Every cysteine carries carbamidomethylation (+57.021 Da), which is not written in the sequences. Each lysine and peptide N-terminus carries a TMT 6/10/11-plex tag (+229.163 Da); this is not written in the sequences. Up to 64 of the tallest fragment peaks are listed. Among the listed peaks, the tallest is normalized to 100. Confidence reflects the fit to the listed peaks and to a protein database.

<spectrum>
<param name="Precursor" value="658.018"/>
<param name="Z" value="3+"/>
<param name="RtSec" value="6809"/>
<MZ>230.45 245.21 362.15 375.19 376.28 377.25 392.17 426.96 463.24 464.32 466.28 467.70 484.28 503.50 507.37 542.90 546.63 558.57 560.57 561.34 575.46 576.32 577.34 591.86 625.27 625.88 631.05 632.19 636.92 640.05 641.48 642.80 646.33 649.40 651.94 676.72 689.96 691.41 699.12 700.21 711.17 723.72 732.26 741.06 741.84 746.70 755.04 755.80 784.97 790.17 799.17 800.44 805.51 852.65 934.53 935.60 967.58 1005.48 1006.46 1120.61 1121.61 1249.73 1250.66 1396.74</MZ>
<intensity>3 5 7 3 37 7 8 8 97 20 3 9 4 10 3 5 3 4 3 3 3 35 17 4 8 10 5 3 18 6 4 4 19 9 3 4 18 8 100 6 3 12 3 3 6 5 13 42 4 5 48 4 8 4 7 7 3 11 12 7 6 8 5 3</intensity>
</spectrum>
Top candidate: TFVLDEADEM(ox)LSK [99%]
Elemental formula: C81[13C]8H144N16[15N]2O29S; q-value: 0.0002; From protein: RNA helicase (PAPYR_2619, A0ABQ8UPS0); Location: 180-192; Taxon: Paratrimastix pyriformis
What each peak is: 699.12 b10²⁺, 463.24 y2, 799.17 b12²⁺, 755.80 b11²⁺, 376.28 y1, 576.32 y3, 464.32 y2+i, 689.96 b10-H2O²⁺ or y10-NH3²⁺, 1005.48 b7, 503.50 b7²⁺, 467.70 b6²⁺, 625.27 b9²⁺, 426.96 y5²⁺, 1249.73 b9, 805.51 b5, 1120.61 b8, 377.25 y1+i, 934.53 b6, 1121.61 b8+i, 1250.66 b9+i, 852.65 y5, 484.28 y6²⁺, 1396.74 b10, 967.58 y6

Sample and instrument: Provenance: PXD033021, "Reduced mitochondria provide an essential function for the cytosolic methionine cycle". Sample organism: Paratrimastix pyriformis. Conditions of this sample: material: cells; tmt channels: differential centrifugation subcellular fractions (LOPIT). Proteins were subjected to digestion with trypsin. For these measurements the instrument was Orbitrap Fusion and fragmentation was done by CID. Fragment m/z values are accurate only to about 0.5.